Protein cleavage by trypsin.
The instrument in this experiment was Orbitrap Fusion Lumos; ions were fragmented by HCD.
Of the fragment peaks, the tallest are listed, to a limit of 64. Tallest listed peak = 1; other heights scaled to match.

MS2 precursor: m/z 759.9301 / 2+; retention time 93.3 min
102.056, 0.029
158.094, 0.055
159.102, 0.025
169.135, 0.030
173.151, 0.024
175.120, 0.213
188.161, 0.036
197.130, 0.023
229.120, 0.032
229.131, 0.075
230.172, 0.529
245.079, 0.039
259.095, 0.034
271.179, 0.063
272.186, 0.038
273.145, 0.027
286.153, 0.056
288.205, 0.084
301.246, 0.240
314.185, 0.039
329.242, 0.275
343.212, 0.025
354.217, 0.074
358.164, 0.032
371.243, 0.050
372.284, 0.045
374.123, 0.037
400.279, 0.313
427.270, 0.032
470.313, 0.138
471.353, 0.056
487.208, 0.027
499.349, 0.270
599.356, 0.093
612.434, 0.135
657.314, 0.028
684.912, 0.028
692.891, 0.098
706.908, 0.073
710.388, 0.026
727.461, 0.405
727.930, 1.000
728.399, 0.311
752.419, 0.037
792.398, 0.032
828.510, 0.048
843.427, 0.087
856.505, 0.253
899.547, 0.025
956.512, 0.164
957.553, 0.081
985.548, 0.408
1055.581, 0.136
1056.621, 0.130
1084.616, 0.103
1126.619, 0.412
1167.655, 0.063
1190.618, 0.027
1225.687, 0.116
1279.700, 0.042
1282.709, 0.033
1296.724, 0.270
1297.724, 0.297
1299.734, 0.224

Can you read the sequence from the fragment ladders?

Since the precursor at m/z 759.9301 has charge 2+, its neutral mass is 1517.846 Da.

y series, C-terminal end first, starting from the mass of water plus a proton (19.018):
y1 175.120: +156.102 = R
y2 288.205: +113.085 = L/I
y? 792.398: +504.193 = a gap of unknown composition
y? 1190.618: +398.220 = a gap of unknown composition
What remains between the final y ion and the whole peptide (MH+)? 328.23 = V with the terminal +229.16

b ladder as read from the N-terminus, with a proton (1.007) as the base:
b1 329.242: +328.235 = V with the terminal +229.16
b2 400.279: +71.037 = A
b3 499.349: +99.070 = V
b4 612.434: +113.085 = L/I
b5 727.461: +115.027 = D
b6 856.505: +129.044 = E
b7 985.548: +129.043 = E
b8 1084.616: +99.068 = V
Gap from the last b ion to MH+ - H2O: 416.23 = a gap of unknown composition

Given the precursor mass, the b ion at 1084.616 and the y ion at 288.205 break bonds that are 147.04 apart: M(+15.99)

The sequence assigned to this spectrum is (+229.16)-VAVLDEEVM(+15.99)LR, and its computed mass is 1517.833 Da. These steps cannot tell L from I.

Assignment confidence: 0.99
Matched peaks: 102.056 (immonium E) | 158.094 (y1-NH3) | 175.120 (y1) | 230.172 (whole tag) | 271.179 (y2-NH3) | 288.205 (y2) | 301.246 (a1) | 329.242 (b1) | 358.164 (int LDE) | 371.243 (y3-CH4SO) | 372.284 (a2) | 374.123 (int DEE) | 400.279 (b2) | 470.313 (y4-CH4SO) | 471.353 (a3) | 487.208 (int LDEE) | 499.349 (b3) | 599.356 (y5-CH4SO) | 612.434 (b4) | 727.461 (b5) | 727.930 (precursor-CH4SO(2+)) | 728.399 (y6-CH4SO) | 792.398 (y6) | 828.510 (a6) | 843.427 (y7-CH4SO) | 856.505 (b6) | 956.512 (y8-CH4SO) | 957.553 (a7) | 985.548 (b7) | 1055.581 (y9-CH4SO) | 1056.621 (a8) | 1084.616 (b8) | 1126.619 (y10-CH4SO) | 1167.655 (b9-CH4SO) | 1190.618 (y10)